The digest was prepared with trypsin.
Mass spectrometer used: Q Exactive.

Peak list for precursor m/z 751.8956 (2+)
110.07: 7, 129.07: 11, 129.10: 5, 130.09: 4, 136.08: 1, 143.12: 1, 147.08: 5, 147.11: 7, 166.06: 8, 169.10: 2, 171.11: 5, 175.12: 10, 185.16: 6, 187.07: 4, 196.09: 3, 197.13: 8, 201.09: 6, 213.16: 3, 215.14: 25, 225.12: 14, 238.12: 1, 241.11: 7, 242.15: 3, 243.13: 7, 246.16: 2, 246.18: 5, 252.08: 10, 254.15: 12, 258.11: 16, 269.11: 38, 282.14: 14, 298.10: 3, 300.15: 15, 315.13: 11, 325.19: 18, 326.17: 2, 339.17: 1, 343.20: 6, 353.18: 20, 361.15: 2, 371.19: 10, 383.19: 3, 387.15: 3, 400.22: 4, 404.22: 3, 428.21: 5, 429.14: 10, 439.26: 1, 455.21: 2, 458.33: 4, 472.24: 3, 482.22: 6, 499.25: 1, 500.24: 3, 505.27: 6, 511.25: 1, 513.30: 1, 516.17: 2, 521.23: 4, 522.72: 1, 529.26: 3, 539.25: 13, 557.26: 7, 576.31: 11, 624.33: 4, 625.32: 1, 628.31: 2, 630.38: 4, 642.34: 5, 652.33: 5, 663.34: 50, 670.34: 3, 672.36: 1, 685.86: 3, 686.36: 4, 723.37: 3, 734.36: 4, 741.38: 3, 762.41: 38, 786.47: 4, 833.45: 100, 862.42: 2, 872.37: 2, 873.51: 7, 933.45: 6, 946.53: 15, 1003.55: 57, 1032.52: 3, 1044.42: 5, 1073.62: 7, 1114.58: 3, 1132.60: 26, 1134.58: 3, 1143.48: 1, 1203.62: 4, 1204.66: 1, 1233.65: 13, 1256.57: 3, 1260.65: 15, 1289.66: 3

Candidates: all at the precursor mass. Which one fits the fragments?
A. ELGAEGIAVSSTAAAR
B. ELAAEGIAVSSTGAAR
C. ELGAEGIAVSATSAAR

The answer is ELGAEGIAVSATSAAR, option C.

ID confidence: almost certain, 99%
Peak annotations: 833.45 -> y9 | 1003.55 -> y11 | 663.34 -> y7 | 762.41 -> y8 | 1132.60 -> y12 | 215.14 -> a2 | 353.18 -> b4-H2O | 258.11 -> int. GAE | 946.53 -> y10 | 1260.65 -> y14 | 300.15 -> b3 | 225.12 -> b2-H2O | 282.14 -> b3-H2O | 539.25 -> b6-H2O | 315.13 -> int. GAEG | 129.07 -> int. GA | 576.31 -> y6 | 371.19 -> b4 | 175.12 -> y1 | 557.26 -> b6 | 243.13 -> b2 | 482.22 -> b5-H2O | 505.27 -> y5 | 343.20 -> a4 | 201.09 -> int. AE | 642.34 -> a7 | 652.33 -> b7-H2O | 171.11 -> int. LG | 187.07 -> int. EG | 1203.62 -> y13 | 741.38 -> b8 | 242.15 -> int. LGA | 404.22 -> y4 | 500.24 -> b5 | 529.26 -> a6 | 670.34 -> b7 | 472.24 -> a5 | 723.37 -> b8-H2O | 1114.58 -> y12-H2O | 246.16 -> y2 | 143.12 -> int. LG-CO